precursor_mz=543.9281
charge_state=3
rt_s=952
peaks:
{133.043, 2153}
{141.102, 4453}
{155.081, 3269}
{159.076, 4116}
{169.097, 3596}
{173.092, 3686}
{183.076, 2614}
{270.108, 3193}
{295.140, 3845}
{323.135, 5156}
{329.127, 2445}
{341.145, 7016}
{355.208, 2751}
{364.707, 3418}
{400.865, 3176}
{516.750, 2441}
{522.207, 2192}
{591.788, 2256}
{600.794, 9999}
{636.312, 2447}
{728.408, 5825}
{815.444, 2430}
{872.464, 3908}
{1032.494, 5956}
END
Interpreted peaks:
355.208,y3 +HAK
728.408,y6 +PYL
364.707,y6++
815.444,y7 +S
872.464,y8 +G
1032.494,y9 +C(cam)
516.750,y9++
600.794,y11++ +PA
636.312,y12++ +A
591.788,y11-H2O++
183.076,b2-H2O
270.108,b3-H2O
341.145,b4-H2O
173.092,a2
141.102,int. AP-CO
159.076,int. AS
169.097,int. AP
329.127,int. PAC(cam)
133.043,Imm-C(cam)
Interpretation: EASAAPAC(cam)GSPYLHAK
Estimated confidence: 0.90
Elemental formula: C70H108N20O23S
Theoretical neutral mass: 1628.7617 Da
Error: +0.5 ppm
Matched intensity: 81%
Cleavages seen: 7 of 15
Neutral mass: 1628.762 Da

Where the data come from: Experimental condition: material: biological traces on historical clothing; extract: SDS-PAGE single band, trypsin digest. Protease for the digest: trypsin. The data come from Orbitrap Astral.